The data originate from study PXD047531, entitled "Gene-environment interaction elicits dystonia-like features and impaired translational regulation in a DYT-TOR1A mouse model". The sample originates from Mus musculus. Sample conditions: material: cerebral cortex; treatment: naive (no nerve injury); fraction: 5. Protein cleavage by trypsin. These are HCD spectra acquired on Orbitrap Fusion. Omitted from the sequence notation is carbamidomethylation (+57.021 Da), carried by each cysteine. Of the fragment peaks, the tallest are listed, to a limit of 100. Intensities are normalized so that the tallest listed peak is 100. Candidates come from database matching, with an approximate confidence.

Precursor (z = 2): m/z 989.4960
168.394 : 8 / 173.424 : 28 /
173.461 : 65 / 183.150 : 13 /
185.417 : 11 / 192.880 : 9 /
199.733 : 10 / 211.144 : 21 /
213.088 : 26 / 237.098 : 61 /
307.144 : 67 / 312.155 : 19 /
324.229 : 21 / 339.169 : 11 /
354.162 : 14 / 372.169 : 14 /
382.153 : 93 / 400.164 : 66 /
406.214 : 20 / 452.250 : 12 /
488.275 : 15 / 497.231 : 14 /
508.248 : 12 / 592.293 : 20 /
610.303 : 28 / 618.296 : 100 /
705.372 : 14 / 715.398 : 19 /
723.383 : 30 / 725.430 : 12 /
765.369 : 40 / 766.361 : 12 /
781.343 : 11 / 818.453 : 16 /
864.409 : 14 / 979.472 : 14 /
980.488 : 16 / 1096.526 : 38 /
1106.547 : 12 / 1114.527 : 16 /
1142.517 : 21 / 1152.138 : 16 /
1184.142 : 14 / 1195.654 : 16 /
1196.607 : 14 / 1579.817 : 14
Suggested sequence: [Acetyl]-HGYPLILYDVFPDVCK (probable, 85%)
Elemental formula: C94H136N20O25S; Theoretical neutral mass: 1976.9706 Da; Precursor mass error: +3.4 ppm; Backbone bonds with an ion: 10 of 15; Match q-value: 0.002; Source protein: 3-hydroxyisobutyrate dehydrogenase, mitochondrial (Hibadh, Q99L13); Species: Mus musculus
Labelled peaks:
618.296: y5
382.153: b3-18
307.144: y2
400.164: b3
237.098: b2
765.369: y6
1096.526: b9-18
723.383: b6
610.303: b5
213.088: PD internal
324.229: PLI internal
211.144: PL internal
1142.517: y9
592.293: b5-18
406.214: y3
312.155: PDV internal
818.453: b7-18
980.488: parent-18^2
372.169: a3
979.472: y8
705.372: b6-18
183.150: PL-28 internal